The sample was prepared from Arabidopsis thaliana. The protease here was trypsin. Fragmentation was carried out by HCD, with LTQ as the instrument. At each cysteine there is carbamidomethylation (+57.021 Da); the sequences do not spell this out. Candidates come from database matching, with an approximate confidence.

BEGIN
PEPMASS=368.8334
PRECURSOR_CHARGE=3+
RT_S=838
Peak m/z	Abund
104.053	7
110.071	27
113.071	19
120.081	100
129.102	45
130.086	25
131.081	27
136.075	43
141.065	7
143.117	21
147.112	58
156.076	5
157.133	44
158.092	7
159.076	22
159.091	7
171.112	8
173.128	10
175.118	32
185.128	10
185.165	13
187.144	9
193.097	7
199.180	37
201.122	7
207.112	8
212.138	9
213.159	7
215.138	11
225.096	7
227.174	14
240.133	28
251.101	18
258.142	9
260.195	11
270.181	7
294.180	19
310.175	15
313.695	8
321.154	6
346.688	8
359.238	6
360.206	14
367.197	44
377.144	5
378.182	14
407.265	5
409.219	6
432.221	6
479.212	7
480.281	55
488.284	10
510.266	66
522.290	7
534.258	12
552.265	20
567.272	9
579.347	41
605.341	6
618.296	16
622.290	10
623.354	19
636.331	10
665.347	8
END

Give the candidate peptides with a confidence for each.
FDSHWQER, 0.98

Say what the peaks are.
110.071: H immonium; 120.081: F immonium; 158.092: y_1-NH3; 159.091: W immonium; 175.118: y_1; 378.182: y_5²⁺; 432.221: y_3; 479.212: y_7²⁺; 618.296: y_4

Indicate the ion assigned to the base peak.
The ion F immonium gives the peak at m/z 120.081; it corresponds to the immonium ion of phenylalanine.

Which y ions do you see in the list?
y1, y3, y4, y5 and y7.

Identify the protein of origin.
Serrate RNA effector molecule (SE, Q9ZVD0), residues 451 to 458; it is shared, with other genes numbering 1.